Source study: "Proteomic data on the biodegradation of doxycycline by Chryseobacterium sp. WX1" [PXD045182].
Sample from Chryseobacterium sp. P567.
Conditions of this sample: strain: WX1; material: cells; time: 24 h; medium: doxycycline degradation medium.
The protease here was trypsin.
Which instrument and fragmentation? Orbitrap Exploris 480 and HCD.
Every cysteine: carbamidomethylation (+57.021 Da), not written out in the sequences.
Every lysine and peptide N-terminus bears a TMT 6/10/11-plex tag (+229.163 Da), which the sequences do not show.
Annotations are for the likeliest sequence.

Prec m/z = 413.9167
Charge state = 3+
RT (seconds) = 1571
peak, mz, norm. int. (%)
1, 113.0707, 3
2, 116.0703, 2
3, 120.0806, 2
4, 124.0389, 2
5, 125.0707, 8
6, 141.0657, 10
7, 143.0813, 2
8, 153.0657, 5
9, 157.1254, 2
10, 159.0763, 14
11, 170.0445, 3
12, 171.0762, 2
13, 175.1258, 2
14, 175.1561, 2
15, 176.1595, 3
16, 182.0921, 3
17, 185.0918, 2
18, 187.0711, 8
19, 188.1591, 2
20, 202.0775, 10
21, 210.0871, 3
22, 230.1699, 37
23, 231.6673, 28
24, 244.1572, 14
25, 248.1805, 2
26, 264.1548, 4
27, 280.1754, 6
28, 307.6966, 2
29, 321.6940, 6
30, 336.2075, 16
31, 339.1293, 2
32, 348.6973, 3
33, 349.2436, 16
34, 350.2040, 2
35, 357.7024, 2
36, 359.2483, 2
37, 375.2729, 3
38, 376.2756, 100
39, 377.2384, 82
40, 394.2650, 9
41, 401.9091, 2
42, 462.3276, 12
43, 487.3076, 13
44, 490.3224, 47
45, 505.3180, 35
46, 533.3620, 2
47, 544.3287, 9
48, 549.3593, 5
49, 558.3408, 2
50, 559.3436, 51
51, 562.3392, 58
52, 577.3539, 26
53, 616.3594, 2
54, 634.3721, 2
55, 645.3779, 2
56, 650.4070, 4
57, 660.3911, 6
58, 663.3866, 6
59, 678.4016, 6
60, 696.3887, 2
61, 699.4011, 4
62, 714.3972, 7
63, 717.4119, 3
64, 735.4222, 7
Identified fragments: y1 (376.2756), b1 (377.2384), y3 (562.3392), b3-H2O (559.3436), b2 (490.3224), intact tag (230.1699), y2 (505.3180), b3 (577.3539), a1 (349.2436), internal TG (159.0763), y2-H2O²⁺ (244.1572), y2-H2O (487.3076), a2 (462.3276), internal TG-H2O (141.0657), y3-H2O (544.3287), internal GE (187.0711), b5 (735.4222), b4 (678.4016), y4 (663.3866), b4-H2O (660.3911), a3 (549.3593), a4 (650.4070), b5-H2O (717.4119), y1-NH3 (359.2483), y4-H2O (645.3779), imm(F) (120.0806)
Suggested sequence: FISTGEK (high)
Mods: only the fixed ones; Molecular formula: C51[13C]8H96N10[15N]2O16; Precursor mass error: +0.5 ppm; Backbone bonds with an ion: 6 of 6; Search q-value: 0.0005